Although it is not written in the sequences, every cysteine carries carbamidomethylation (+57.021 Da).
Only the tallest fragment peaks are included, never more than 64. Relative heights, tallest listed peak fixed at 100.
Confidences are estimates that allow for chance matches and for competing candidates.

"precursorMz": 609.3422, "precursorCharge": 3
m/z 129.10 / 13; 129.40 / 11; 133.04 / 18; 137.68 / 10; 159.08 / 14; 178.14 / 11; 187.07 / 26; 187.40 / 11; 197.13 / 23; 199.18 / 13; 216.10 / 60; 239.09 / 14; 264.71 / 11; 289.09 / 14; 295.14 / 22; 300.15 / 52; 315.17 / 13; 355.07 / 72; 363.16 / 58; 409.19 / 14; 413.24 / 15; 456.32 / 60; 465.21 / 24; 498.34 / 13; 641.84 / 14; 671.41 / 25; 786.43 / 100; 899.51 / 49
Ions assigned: 456.32: y4; 671.41: y6; 786.43: y7; 899.51: y8; 187.07: b2; 300.15: b3; 413.24: b4; 129.10: y1-18; 641.84: y11-18(2+); 159.08: a2; 197.13: int PV; 216.10: int NT; 289.09: int QC; 133.04: Imm-C(cam)
Candidate: GEILLQCLLDNTPVLK
Confidence: 0.90
Other candidates: none
Calculated mass: 1825.0019 Da; Error: +1.6 ppm; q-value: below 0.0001; Source protein: Centrosomal protein of 68 kDa (Cep68, Q8C0D9); Organism: Mus musculus; Order not shown by the fragments: G1-E2, L5-L8, N11-T12, P13-K16

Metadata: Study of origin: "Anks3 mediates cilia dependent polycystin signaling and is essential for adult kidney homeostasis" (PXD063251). The sample was sourced from Mus musculus. The study asks how Anks3 mediates cilia-dependent polycystin signaling in the kidney. Anks3 was immunoprecipitated from primary kidney cell cultures of an inducible Pkd1 conditional mouse line, with (Pkd1 knockout) or without (wild type) in vitro doxycycline induction, three mice each. The Anks3 interactors and phosphorylation changes were compared by label-free proteomics. The sample: strain: Pkd1 flox/flox; Pax8rtTA; TetOCre; material: primary kidney cell culture; extract: anti-Anks3 immunoprecipitate, 75 kDa gel band. Proteins were cut into peptides with trypsin. The data come from Q Exactive Plus.